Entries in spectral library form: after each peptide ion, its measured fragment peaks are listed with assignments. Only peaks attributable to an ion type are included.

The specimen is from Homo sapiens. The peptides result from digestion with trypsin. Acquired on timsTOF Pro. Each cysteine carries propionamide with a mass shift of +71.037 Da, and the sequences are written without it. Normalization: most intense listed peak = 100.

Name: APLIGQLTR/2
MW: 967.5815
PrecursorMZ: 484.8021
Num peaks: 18
259.141 2 y(2)-NH3
282.181 6 b(3)
299.172 6 internal-IGQ
367.271 4 a(4)
372.224 5 y(3)-NH3
389.251 6 y(3)
395.264 2 b(4)
449.282 7 y(8)++
500.285 3 y(4)-NH3
517.309 8 y(4)
556.326 2 y(5)-H2O
557.308 4 y(5)-NH3
574.332 100 y(5)
670.387 6 y(6)-NH3
687.414 100 y(6)
783.471 4 y(7)-NH3
800.498 75 y(7)
897.553 9 y(8)
Assignment confidence: confident